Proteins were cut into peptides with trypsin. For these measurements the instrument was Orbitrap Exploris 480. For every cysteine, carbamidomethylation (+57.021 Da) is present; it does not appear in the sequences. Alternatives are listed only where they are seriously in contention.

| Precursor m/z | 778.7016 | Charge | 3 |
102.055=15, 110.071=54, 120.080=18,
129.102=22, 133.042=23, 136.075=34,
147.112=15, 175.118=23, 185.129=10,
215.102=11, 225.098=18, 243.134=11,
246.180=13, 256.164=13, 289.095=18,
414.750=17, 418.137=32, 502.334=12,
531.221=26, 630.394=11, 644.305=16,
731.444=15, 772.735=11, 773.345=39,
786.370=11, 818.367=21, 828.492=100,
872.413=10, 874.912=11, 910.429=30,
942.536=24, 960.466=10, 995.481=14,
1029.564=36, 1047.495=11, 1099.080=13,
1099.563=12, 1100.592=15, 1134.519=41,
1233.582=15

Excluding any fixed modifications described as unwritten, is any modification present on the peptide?
No modifications to list.

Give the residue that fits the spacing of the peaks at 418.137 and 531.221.
Delta = 113.084; match: leucine or isoleucine (L/I) (residue mass 113.084).

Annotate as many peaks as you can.
175.118 y1
502.334 y4
630.394 y5
731.444 y6
828.492 y7
414.750 y7++
942.536 y8
1029.564 y9
1100.592 y10
289.095 b2
418.137 b3
531.221 b4
644.305 b5
773.345 b6
872.413 b7
133.042 a1
215.102 int. VD
243.134 int. EI
102.055 imm. E

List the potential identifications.
CQEILEVDCSASNPTQTLLR
Certainty: 90%
Other contenders: none